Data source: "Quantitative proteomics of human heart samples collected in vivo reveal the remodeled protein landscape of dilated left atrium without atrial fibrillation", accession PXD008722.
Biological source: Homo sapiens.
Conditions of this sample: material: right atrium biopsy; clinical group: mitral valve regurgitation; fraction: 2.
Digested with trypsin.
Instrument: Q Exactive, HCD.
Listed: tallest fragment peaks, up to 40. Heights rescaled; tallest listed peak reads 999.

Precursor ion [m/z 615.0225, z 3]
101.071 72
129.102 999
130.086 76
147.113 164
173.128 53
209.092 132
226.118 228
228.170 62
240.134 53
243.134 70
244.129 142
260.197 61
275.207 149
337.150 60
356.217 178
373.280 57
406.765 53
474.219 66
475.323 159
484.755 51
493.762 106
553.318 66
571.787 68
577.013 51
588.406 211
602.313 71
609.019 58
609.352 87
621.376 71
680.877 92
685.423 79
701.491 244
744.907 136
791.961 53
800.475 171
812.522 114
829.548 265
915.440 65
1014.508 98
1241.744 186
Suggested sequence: DKTEKPDTVQLLTVKK
P(correct): 99%
Modifications: none
Elemental formula: C81H143N21O27
Precursor error: -0.3 ppm
Explained intensity: 77%
Bond coverage: 10 of 15
Organism: Homo sapiens
Order not shown by the fragments: D1-K2, T3-E4, P6-T8, T13-V14
What each peak is:
101.071 72 Q immonium
129.102 999 y1-H2O+
130.086 76 y1-NH3+
147.113 164 y1+
173.128 53 ?
209.092 132 ?
226.118 228 b2-H2O+
228.170 62 internal VK
240.134 53 ?
243.134 70 ?
244.129 142 b2+
260.197 61 ?
275.207 149 y2+
337.150 60 ?
356.217 178 ?
373.280 57 ?
406.765 53 y7-NH3++
474.219 66 b4+
475.323 159 y4+
484.755 51 ?
493.762 106 ?
553.318 66 ?
571.787 68 b10++
577.013 51 ?
588.406 211 y5+
602.313 71 b5+
609.019 58 p-H2O+++
609.352 87 p-NH3+++
621.376 71 y11++
680.877 92 ?
685.423 79 y12++
701.491 244 y6+
744.907 136 ?
791.961 53 y14-NH3++
800.475 171 y14++
812.522 114 y7-NH3+
829.548 265 y7+
915.440 65 b8+
1014.508 98 b9+
1241.744 186 y11+